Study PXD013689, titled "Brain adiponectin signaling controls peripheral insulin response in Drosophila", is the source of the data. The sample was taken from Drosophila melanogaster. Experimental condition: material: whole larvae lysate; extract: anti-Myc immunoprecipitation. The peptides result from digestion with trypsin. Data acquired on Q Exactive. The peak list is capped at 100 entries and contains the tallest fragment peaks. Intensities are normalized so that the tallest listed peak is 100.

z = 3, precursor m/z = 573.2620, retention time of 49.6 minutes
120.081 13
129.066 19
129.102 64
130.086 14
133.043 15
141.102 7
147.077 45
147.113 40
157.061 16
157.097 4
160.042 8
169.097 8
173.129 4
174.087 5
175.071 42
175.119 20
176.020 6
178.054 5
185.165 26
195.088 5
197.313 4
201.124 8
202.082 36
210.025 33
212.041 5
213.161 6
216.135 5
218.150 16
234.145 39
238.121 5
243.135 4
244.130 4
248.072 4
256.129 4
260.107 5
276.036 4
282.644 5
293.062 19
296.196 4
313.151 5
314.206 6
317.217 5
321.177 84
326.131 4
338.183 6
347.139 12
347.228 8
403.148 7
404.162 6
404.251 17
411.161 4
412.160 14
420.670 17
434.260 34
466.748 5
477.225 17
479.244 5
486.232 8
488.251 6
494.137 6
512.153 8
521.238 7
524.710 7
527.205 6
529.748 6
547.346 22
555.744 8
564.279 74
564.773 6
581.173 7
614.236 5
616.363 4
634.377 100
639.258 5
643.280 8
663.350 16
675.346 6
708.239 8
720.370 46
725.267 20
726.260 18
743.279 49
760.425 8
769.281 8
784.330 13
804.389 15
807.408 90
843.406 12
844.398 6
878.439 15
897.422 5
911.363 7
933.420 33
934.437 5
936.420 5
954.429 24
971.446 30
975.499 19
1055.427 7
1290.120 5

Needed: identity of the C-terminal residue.
It is lysine (K).

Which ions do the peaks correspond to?
y1 at 147.113, y2 at 218.150, y3 at 317.217, y4 at 404.251, y5 at 564.279, y5++ at 282.644, y6 at 663.350, y7 at 720.370, y8 at 807.408, y9 at 878.439, y10 at 975.499, y10++ at 488.251, b2 at 202.082, b5 at 527.205, b6 at 614.236, b7 at 743.279, b8++ at 420.670, b9 at 911.363, b11 at 1055.427, y1-H2O at 129.102, y1-NH3 at 130.086, y2-NH3 at 201.124, y10-H2O++ at 479.244, b7-H2O at 725.267, b7-NH3 at 726.260, b8-NH3++ at 412.160, a2 at 174.087, internal-PAS-H2O at 238.121, internal-SGV at 244.130, internal-PAS at 256.129, internal-PASG at 313.151, internal-MGH at 326.131, internal-VC[Carbamidomethyl]S at 347.139, internal-SGVC[Carbamidomethyl] at 404.162, internal-GHSE at 411.161, imm(C(cam)) at 133.043

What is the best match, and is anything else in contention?
SNMGHSEPASGVC[Carbamidomethyl]SVAK, confident

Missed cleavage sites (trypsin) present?
No missed sites.

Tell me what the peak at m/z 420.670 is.
The ion b8++ gives the peak at m/z 420.670; it corresponds to the first 8 residues (SNMGHSEP), charge 2+.